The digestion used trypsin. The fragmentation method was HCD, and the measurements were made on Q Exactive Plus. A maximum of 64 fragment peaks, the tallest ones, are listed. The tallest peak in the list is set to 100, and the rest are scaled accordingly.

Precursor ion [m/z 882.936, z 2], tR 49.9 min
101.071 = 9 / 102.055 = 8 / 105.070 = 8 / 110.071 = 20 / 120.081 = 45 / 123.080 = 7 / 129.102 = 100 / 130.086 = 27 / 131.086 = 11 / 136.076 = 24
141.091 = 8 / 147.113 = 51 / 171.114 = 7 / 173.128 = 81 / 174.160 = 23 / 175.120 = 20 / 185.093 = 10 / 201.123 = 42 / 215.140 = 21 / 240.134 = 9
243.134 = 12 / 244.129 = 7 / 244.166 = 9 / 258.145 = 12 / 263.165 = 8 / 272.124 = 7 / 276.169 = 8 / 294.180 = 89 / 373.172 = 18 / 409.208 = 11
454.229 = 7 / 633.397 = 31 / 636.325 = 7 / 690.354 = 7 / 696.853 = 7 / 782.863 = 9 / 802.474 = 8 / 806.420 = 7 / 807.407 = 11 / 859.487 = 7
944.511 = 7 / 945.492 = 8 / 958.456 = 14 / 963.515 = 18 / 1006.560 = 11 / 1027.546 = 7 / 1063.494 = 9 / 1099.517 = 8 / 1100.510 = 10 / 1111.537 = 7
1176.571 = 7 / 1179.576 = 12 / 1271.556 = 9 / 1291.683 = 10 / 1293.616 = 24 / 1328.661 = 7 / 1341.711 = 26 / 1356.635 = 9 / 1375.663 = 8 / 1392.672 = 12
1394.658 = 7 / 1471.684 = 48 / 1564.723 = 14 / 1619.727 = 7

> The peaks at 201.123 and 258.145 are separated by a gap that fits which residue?
The interval measures 57.022 and matches glycine (G), residue mass 57.021.

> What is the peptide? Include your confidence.
TVGDVNTDRPGMLDFK
Estimated confidence: 99%

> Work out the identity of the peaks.
120.08 → Imm-F
129.10 → y1-H2O
130.09 → y1-NH3
147.11 → y1
173.13 → a2
201.12 → b2
240.13 → b3-H2O
258.15 → b3
272.12 → int VGD
276.17 → y2-H2O
294.18 → y2
373.17 → b4
409.21 → y3
454.23 → b5-H2O
696.85 → y12++
782.86 → y14++
807.41 → y7
945.49 → y8-H2O
958.46 → b9
963.52 → y8
1179.58 → y10
1293.62 → y11
1328.66 → a13
1356.64 → b13
1375.66 → y12-NH3
1392.67 → y12
1471.68 → b14
1564.72 → y14

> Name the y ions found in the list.
y1, y2, y3, y7, y8, y10, y11, y12 and y14.

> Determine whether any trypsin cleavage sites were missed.
There are none.

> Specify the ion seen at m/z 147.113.
The signal at m/z 147.113 is annotated y1: the last residue (K), charge 1+.